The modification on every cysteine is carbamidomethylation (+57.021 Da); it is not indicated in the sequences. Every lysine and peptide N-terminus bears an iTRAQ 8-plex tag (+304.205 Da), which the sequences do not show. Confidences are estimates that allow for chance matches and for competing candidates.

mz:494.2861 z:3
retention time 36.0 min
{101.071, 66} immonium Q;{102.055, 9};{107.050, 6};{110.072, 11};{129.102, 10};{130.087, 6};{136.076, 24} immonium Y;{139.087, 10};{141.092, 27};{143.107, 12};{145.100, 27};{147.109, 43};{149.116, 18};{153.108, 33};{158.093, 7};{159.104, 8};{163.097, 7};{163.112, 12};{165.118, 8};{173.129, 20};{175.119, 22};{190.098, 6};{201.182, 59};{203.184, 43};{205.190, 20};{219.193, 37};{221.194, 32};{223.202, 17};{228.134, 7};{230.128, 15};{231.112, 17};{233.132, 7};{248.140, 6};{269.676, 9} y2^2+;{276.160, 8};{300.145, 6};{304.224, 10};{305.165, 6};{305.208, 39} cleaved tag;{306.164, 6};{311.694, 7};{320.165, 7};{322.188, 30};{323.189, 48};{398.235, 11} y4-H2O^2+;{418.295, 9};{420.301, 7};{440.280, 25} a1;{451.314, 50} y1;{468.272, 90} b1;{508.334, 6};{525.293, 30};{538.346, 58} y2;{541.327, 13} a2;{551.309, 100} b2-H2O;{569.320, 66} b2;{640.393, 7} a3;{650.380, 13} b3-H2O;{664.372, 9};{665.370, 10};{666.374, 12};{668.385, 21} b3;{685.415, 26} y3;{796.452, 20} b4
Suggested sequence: YTVQFSK - highly likely, 90%
Mods: only the fixed ones
Chemical formula: C55[13C]14H109N15[15N]2O18
Calculated mass: 1479.8547 Da
Explained intensity: 45%
Bond coverage: 6 of 6
Observed mass: 1479.836 Da
Residues the ladder does not order: none

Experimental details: Origin (species): Capra hircus. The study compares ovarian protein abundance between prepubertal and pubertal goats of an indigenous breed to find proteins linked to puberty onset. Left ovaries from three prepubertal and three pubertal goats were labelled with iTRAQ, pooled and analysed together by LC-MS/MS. Sample details: strain: Anhui white goat; material: ovary; itraq mix: prepubertal and pubertal ovaries. Digestion enzyme: trypsin. Instrument for these spectra: Q Exactive HF.